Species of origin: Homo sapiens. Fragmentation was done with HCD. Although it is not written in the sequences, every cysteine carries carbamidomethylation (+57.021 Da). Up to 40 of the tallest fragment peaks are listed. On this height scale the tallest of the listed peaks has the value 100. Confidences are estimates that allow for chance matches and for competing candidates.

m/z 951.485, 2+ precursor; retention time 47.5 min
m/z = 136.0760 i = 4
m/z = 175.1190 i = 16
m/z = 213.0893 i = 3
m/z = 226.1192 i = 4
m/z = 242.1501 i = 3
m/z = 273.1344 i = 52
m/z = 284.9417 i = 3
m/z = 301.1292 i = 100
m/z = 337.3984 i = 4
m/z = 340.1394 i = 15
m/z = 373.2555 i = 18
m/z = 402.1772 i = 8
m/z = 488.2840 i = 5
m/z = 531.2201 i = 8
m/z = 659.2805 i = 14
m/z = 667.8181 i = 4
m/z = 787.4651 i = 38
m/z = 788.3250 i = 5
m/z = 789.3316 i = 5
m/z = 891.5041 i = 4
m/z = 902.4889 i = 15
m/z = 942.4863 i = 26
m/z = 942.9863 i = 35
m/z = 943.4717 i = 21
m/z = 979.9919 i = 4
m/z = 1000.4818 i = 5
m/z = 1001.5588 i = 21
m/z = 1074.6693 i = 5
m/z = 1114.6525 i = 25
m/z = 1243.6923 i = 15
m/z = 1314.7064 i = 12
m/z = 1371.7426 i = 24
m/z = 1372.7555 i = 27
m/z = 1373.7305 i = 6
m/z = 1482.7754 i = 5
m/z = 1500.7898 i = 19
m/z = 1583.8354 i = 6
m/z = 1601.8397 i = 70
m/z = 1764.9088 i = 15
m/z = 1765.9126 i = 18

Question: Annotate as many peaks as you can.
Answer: 175.1190 is y1 +R, 373.2555 is y3 +VV, 488.2840 is y4 +D, 787.4651 is y7 +SVL, 902.4889 is y8 +D, 1001.5588 is y9 +V, 1114.6525 is y10 +L, 1243.6923 is y11 +E, 1314.7064 is y12 +A, 1371.7426 is y13 +G, 1500.7898 is y14 +E, 1601.8397 is y15 +T, 1764.9088 is y16 +Y, 301.1292 is b2 +HY, 402.1772 is b3 +T, 531.2201 is b4 +E, 659.2805 is b6 +GA, 788.3250 is b7 +E, 1000.4818 is b9 +LV, 1482.7754 is y14-H2O, 1583.8354 is y15-H2O, 273.1344 is a2, 942.4863 is precursor-H2O 2+, 942.9863 is precursor-NH3 2+, 136.0760 is imm. Y, 1372.7555 is y13 13C, 1765.9126 is y16 13C

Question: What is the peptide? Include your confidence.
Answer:
1. HYTEGAELVDSVLDVVR (confidence 99%)

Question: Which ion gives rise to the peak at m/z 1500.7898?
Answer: m/z 1500.7898, ion y14, the last 14 residues (EGAELVDSVLDVVR), charge 1+.

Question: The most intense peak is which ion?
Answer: You are looking at b2 at m/z 301.1292, which corresponds to the first 2 residues (HY), charge 1+.

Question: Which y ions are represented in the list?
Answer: y1, y3, y4, y7, y8, y9, y10, y11, y12, y13, y14, y15 and y16.